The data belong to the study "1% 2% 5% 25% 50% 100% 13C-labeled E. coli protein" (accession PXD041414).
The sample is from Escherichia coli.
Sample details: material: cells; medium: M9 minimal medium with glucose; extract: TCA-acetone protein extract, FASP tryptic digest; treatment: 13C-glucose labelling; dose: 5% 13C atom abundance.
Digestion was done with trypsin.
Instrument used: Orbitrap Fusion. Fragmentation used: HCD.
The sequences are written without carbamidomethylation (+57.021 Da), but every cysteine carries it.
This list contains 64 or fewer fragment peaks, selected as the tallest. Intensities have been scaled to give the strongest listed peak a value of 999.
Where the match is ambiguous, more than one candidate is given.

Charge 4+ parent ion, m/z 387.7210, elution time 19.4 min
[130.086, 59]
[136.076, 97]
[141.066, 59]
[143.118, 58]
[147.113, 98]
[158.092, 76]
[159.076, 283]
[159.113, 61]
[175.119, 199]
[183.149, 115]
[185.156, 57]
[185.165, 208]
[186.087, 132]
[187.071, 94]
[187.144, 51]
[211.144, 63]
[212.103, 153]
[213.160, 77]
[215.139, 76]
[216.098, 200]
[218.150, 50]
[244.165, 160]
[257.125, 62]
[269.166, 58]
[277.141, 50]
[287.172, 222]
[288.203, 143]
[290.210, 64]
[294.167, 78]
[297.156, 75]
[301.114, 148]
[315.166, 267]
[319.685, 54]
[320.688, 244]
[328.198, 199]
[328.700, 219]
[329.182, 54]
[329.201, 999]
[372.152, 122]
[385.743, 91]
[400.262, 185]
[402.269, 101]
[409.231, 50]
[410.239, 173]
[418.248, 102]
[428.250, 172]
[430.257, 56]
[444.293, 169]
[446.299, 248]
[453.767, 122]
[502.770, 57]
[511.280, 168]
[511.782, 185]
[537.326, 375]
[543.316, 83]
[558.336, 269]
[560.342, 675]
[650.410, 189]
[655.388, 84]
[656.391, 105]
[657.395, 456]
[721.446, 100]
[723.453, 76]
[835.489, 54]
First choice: VLTGGVDANALHRPK (99%)
Modifications: none; Chemical formula: C67H114N22O20; Precursor mass error: -2.0 ppm; Cleavages seen: 11 of 14; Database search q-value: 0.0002; Residues the ladder does not order: V1-L2, T3-G5
Labelled peaks:
  537.33 y(4)
  315.17 internal TGGV
  185.17 a(2)
  216.10 internal TGG
  650.41 y(5)
  400.26 y(3)
  511.78 y(9)^2+i
  410.24 b(5)-H2O
  428.25 b(5)
  511.28 y(9)^2
  244.17 y(2)
  301.11 internal DAN
  453.77 y(8)^2
  372.15 internal DANA
  418.25 y(7)^2
  721.45 y(6)
  147.11 y(1)
  213.16 b(2)
  257.13 internal ANA
  130.09 y(1)-NH3
  269.17 y(4)^2
  502.77 y(9)-NH3^2
  329.18 internal LTGG
  835.49 y(7)